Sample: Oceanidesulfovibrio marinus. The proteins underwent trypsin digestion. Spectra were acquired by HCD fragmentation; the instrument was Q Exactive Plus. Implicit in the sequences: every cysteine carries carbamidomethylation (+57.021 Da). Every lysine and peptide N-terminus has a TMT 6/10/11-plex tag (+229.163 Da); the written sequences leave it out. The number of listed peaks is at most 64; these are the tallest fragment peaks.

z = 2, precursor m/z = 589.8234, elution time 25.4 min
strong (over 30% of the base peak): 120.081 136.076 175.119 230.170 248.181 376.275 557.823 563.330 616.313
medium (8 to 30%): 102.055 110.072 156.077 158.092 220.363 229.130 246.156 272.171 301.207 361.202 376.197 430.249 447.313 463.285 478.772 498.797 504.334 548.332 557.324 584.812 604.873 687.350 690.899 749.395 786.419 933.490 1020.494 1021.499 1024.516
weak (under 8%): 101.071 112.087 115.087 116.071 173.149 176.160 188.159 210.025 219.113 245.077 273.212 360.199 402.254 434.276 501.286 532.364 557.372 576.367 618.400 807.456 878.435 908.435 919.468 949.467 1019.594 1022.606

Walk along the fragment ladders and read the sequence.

The 2+ precursor ion, m/z 589.8234, has neutral mass 1177.632 Da.

y ladder, starting at 19.018 for water plus a proton, read from the C-terminus:
y1 175.119: +156.101 = R
y2 246.156: +71.037 = A
y 563.330: +317.174 = a gap of unknown composition
y 749.395: +186.065 = a mass that would fit W, or A + D, or E + G
y 878.435: +129.040 = E
How far from the last y ion to MH+? 300.20 = A with the terminal +229.16

The b series goes from the N-terminus, and its starting value is a proton (1.007):
b1 301.207: +300.200 = A with the terminal +229.16
b2 430.249: +129.042 = E
b3 501.286: +71.037 = A
b4 616.313: +115.027 = D
b5 687.350: +71.037 = A
b6 786.419: +99.069 = V
b7 933.490: +147.071 = F
The whole peptide (MH+ - H2O) lies 227.14 above the last b ion, matching a mass that would fit A + R, or L/I + N, or Q + V

Peptide: AEADAVFAR | calculated mass: 1177.629 Da.

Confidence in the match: very high
Peak labels:
* 175.119 = y1+
* 246.156 = y2+
* 563.330 = y5+
* 749.395 = y7+
* 878.435 = y8+
* 301.207 = b1+
* 430.249 = b2+
* 501.286 = b3+
* 616.313 = b4+
* 687.350 = b5+
* 786.419 = b6+
* 933.490 = b7+
* 158.092 = y1-NH3+
* 229.130 = y2-NH3+
* 376.197 = y3-NH3+
* 273.212 = a1+
* 402.254 = a2+
* 102.055 = imm(E)
* 112.087 = imm(R-NH3)
* 120.081 = imm(F)
* 230.170 = whole tag